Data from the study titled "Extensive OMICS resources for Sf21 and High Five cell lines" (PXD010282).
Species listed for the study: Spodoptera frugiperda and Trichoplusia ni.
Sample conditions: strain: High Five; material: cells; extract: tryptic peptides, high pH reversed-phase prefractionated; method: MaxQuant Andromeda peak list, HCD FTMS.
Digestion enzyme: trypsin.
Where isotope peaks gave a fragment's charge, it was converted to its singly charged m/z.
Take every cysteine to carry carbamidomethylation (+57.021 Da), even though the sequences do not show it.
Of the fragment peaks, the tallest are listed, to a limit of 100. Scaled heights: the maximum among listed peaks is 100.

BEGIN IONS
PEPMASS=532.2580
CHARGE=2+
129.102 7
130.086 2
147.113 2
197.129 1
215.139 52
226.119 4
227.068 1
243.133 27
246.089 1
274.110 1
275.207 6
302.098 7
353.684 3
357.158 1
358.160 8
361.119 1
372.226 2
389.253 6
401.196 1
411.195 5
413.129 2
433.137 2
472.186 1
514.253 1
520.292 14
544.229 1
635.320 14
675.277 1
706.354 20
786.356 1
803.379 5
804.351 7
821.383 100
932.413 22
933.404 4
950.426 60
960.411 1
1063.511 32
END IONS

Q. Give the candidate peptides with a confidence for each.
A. LEDADMNKK (secure)

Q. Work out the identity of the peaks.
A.
mz,ion
821.383,y7
950.426,y8
215.139,a2
1063.511,p
243.133,b2
932.413,y8-H2O
706.354,y6
635.320,y5
520.292,y4
358.160,b3
804.351,y7-NH3
129.102,y1-H2O
302.098,int DAD
275.207,y2
389.253,y3
411.195,y7++
803.379,y7-H2O
933.404,y8-NH3
353.684,y6++
147.113,y1
433.137,int DADM
130.086,y1-NH3
372.226,y3-NH3
544.229,b5
675.277,b6
361.119,int DMN
246.089,int MN